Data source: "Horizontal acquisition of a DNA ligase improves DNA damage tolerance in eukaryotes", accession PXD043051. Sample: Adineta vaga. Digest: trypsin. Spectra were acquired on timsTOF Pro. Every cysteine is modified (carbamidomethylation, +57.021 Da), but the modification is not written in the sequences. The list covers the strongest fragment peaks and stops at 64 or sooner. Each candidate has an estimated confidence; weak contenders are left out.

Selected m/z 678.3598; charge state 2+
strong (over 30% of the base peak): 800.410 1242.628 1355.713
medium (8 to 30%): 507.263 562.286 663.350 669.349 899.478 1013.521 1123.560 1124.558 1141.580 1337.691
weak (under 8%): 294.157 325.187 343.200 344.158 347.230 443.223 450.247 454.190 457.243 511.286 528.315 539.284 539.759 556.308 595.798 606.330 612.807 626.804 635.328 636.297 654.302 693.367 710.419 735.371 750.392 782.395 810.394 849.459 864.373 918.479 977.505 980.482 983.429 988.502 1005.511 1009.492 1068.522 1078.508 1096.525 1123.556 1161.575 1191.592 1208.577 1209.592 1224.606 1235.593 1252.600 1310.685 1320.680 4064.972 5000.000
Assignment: LTQNVHGVCSIK
ID confidence: weak, 50%
Competing matches: LTQNVHGVCSLK (weak, 50%)
The sequence fits with Ile and with Leu.
Neutral mass: 1354.705 Da
Assigned peaks for the first candidate: y3 = 347.230 | y4 = 507.263 | y5 = 606.330 | y6 = 663.350 | y7 = 800.410 | y8 = 899.478 | y8^2 = 450.247 | y9 = 1013.521 | y10 = 1141.580 | y11 = 1242.628 | b3 = 343.200 | b4 = 457.243 | b5 = 556.308 | b6 = 693.367 | b7 = 750.392 | b8 = 849.459 | b9 = 1009.492 | b10 = 1096.525 | y7-H2O = 782.395 | y10-H2O = 1123.560 | y10-NH3 = 1124.558 | y10-H2O^2 = 562.286 | y11-H2O = 1224.606 | y11-H2O^2 = 612.807 | b3-H2O = 325.187 | b5-NH3 = 539.284 | b10-H2O = 1078.508 | b10-H2O^2 = 539.759 | b11-H2O = 1191.592 | a5 = 528.315 | a10 = 1068.522 | parent-H2O^2 = 669.349 | parent = 1355.713 | internal-VHG = 294.157 | internal-TQN = 344.158 | internal-TQNV = 443.223 | internal-HGVC = 454.190